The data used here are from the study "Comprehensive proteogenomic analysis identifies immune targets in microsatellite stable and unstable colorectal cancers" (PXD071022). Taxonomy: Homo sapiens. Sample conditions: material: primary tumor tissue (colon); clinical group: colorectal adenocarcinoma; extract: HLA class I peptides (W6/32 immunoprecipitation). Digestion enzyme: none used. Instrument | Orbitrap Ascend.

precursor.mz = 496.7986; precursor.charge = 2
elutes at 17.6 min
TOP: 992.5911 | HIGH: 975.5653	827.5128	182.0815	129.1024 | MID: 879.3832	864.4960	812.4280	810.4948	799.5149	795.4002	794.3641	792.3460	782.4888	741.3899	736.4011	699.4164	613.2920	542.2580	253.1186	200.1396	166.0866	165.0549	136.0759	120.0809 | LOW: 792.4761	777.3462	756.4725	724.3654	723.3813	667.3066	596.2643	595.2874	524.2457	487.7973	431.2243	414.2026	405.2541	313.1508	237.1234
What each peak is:
- 166.09: y(1) +F
- 237.12: y(2) +A
- 736.40: y(6)
- 864.50: y(7) +K
- 756.47: b(6)
- 827.51: b(7) +A
- 405.25: b(7)-H2O++
- 799.51: a(7)
- 487.80: prec-H2O++
- 992.59: prec
- 120.08: immonium F
Peptide call: KKTRELAF
Match probability: 0.45
Runners-up: KKTERLAF [0.25]; KKKIGNSAF [0.10]
More than one sequence is compatible with the scan.
Precursor neutral mass: 991.583 Da
Probable co-eluting peptide: AKPTNTQAY, charge 2, m/z 497.25; its peaks: y(1) 182.08, b(2) 200.14, y(2) 253.12, y(5) 596.26, b(7) 741.39, y(7) 794.36, b(8) 812.43